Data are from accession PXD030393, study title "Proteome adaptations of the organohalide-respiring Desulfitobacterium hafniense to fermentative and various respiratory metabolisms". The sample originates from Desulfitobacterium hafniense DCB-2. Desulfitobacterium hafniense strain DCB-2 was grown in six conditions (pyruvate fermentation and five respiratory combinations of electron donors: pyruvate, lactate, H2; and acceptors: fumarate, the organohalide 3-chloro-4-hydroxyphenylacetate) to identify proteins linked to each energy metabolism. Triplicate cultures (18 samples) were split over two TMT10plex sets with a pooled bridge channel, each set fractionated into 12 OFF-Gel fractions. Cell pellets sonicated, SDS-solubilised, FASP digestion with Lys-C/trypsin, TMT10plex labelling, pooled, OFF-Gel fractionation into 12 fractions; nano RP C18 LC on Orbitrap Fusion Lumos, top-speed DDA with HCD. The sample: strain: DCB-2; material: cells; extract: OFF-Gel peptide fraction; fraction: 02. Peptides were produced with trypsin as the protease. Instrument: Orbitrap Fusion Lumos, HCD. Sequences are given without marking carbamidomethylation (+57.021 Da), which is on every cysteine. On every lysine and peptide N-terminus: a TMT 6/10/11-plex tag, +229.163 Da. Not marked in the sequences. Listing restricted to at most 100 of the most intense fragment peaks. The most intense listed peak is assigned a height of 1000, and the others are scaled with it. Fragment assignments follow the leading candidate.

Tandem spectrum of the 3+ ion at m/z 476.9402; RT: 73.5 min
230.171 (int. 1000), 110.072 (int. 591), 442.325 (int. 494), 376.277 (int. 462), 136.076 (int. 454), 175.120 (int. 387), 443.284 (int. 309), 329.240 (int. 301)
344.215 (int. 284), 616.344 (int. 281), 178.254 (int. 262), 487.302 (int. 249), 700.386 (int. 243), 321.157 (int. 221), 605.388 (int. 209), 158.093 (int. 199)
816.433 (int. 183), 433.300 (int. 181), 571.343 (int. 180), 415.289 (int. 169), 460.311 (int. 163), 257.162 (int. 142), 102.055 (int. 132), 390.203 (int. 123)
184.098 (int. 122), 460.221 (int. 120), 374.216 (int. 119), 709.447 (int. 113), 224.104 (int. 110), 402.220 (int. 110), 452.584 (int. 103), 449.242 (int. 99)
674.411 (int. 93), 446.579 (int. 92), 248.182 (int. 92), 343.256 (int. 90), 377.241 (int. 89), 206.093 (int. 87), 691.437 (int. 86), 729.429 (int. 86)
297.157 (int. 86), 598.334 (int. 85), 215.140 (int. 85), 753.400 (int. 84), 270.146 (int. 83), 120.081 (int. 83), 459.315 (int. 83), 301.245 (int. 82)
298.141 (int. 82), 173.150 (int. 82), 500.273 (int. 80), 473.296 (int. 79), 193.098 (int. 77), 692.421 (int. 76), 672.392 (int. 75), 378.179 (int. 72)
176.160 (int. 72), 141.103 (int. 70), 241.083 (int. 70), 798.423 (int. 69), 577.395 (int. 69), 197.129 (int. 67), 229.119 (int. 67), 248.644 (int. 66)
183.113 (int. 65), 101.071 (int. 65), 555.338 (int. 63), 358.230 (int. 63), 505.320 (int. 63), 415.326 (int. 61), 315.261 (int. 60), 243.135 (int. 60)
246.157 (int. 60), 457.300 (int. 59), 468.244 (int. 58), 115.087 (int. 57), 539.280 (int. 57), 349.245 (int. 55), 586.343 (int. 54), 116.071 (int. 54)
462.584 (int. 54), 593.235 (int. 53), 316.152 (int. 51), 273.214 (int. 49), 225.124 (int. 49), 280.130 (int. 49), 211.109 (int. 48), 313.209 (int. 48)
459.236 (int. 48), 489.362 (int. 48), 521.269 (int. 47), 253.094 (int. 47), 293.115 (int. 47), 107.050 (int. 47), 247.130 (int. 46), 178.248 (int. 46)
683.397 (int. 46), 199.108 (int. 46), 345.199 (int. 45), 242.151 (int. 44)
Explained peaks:
* 230.17 = cleaved tag
* 175.12 = y1
* 443.28 = b2
* 344.22 = b1
* 616.34 = y5
* 487.30 = y4
* 700.39 = b4
* 158.09 = y1-NH3
* 571.34 = b3
* 415.29 = a2
* 102.06 = imm. E
* 374.22 = y3
* 729.43 = y6
* 598.33 = y5-H2O
* 672.39 = a4
* 101.07 = imm. Q
* 246.16 = y2
Proposed peptides:
1. NVQEIELQAR	99%
Mods: only the fixed ones
Calculated monoisotopic mass: 1427.7935 Da
Precursor mass error: +3.7 ppm
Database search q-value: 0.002
Protein's organism: Desulfitobacterium hafniense
Precursor neutral mass: 1427.799 Da